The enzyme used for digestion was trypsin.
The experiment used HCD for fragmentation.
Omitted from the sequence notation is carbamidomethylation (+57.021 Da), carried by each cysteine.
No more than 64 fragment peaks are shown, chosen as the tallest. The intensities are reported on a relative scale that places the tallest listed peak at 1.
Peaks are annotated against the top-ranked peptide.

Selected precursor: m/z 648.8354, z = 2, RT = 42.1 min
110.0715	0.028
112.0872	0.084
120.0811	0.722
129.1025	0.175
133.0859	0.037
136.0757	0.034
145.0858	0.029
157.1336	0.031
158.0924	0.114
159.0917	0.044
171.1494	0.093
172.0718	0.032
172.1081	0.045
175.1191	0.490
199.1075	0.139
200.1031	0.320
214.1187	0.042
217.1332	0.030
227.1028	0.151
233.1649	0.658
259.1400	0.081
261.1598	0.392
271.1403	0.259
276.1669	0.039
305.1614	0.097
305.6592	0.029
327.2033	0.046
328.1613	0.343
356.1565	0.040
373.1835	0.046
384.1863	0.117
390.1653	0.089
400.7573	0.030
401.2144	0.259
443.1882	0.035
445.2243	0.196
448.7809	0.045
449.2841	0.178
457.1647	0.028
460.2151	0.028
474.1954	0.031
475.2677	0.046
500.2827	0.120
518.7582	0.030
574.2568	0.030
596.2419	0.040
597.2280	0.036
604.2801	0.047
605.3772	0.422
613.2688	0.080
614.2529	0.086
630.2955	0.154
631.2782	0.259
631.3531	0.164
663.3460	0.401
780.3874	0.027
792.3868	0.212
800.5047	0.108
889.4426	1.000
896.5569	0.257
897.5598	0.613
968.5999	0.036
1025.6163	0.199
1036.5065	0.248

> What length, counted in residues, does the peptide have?
It has 10 residues.

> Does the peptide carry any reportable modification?
The answer is no.

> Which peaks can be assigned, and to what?
imm R-NH3: 112.0872
imm F: 120.0811
imm Y: 136.0757
y1-NH3: 158.0924
y1: 175.1191
internal PE-CO: 199.1075
internal PE: 227.1028
a2: 233.1649
b2: 261.1598
y3-NH3: 384.1863
internal PEY: 390.1653
y3: 401.2144
y7²⁺: 445.2243
y4: 500.2827
y8²⁺: 518.7582
y5: 663.3460
y6: 792.3868
y7: 889.4426
y8: 1036.5065

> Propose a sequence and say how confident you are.
FLFPEYVPER (99%)

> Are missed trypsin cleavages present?
No missed cleavages.

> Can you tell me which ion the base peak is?
The peak at m/z 889.4426 is assigned to y7, which represents the last 7 residues (PEYVPER), charge 1+.

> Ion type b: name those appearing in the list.
b2.